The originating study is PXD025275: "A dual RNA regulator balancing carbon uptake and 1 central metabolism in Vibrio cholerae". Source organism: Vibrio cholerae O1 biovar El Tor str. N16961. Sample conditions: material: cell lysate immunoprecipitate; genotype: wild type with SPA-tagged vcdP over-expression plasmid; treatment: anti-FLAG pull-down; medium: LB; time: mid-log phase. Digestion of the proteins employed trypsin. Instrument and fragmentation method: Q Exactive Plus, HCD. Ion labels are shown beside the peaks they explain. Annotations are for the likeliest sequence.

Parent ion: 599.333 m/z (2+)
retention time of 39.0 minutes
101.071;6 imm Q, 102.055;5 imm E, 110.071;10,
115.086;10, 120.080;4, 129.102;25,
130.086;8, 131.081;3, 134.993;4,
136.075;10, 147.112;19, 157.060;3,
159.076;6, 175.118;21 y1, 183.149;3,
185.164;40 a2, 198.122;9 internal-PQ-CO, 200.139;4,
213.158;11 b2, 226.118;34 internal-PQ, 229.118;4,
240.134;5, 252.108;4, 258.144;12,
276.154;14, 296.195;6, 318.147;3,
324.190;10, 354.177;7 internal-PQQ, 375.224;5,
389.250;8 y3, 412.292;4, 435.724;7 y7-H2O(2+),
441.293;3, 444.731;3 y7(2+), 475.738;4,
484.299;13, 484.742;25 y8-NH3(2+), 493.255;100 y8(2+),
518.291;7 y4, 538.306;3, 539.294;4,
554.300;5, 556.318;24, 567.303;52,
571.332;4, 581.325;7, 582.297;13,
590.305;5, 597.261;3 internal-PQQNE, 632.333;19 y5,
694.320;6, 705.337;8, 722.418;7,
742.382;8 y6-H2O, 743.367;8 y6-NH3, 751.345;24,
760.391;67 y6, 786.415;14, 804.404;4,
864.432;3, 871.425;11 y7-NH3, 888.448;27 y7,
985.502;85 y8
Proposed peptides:
- LVPQQNELTR 0.99
Chemical formula: C51H88N16O17 | Intensity explained: 57% | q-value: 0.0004 | Protein: Flagellar hook protein FlgE (VC_2197, Q9KQ10) | Species: Vibrio cholerae | Measured neutral mass: 1196.651 Da